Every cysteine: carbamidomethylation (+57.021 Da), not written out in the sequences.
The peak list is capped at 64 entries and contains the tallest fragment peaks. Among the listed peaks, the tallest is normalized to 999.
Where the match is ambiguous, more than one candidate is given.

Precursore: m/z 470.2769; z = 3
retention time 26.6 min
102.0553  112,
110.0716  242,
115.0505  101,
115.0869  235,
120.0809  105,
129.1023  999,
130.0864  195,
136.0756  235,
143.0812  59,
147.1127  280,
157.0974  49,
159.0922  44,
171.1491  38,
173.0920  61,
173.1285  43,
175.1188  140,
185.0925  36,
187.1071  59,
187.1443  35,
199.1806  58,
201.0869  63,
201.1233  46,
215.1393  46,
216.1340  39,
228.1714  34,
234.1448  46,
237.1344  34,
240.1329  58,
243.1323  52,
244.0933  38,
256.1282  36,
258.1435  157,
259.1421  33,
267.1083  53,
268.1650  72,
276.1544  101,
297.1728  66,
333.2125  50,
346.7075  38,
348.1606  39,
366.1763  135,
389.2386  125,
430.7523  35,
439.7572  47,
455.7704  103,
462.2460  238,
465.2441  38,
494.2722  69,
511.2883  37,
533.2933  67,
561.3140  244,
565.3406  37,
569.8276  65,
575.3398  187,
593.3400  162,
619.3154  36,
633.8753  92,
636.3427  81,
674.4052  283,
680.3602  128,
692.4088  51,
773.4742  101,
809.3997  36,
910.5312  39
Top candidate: [Carbamyl]-VKVEHVVSVLEK
Match probability: 0.99
Formula: C63H109N17O19
Calculated mass: 1407.8086 Da
Mass error: +0.2 ppm
Share of listed intensity explained: 60%
Stretches of unproven order: V3-E4, S8-V9
Assigned peaks:
ion	m/z
y_1	147.1127
y_2	276.1544
y_3	389.2386
y_5	575.3398
y_6	674.4052
y_7	773.4742
y_8	910.5312
y_8²⁺	455.7704
y_10²⁺	569.8276
y_11²⁺	633.8753
b_1	143.0812
b_5	636.3427
y_1-H2O	129.1023
y_1-NH3	130.0864
y_2-H2O	258.1435
y_9-H2O²⁺	511.2883
y_10-NH3²⁺	561.3140
b_5-NH3	619.3154
a_1	115.0869
internal VEH	366.1763
internal VEHV	465.2441
internal KVEH	494.2722
E immonium	102.0553
H immonium	110.0716

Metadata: The biological source of the sample is Homo sapiens. The sample: material: lung tissue; clinical group: lung squamous cell carcinoma tumor; method: label-free LC-MS/MS, Q Exactive, basic reversed-phase fractionation; fraction: bRPLC fraction 09. Protease for the digest: trypsin. Fragmentation = HCD.